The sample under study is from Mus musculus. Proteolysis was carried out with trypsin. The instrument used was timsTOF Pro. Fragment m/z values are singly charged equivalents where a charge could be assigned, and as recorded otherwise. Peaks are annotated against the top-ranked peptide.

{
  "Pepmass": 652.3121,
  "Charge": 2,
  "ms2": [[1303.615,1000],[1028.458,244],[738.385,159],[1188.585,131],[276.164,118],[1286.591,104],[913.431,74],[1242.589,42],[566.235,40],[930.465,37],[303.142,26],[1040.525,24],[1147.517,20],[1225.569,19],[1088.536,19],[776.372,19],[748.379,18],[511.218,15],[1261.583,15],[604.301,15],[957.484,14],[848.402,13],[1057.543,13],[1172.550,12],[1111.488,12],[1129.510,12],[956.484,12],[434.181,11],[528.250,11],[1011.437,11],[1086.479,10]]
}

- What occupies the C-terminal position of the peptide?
  Arginine (R)

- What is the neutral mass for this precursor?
  1302.610 Da [(m/z − 1.00728) × 2].

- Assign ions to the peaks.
  1303.615 → precursor
1028.458 → b8
738.385 → y6
1188.585 → y9
276.164 → y2
913.431 → b7
566.235 → b4
1040.525 → y8-NH3
776.372 → b6
748.379 → a6
511.218 → y4-NH3
1057.543 → y8
1111.488 → b9-H2O
1129.510 → b9
528.250 → y4
1011.437 → b8-NH3

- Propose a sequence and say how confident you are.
  DMYRPLHDTR [99%]

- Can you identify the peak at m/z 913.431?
  The peak at m/z 913.431 is the ion b7, which here means the first 7 residues (DMYRPLH), charge 1+.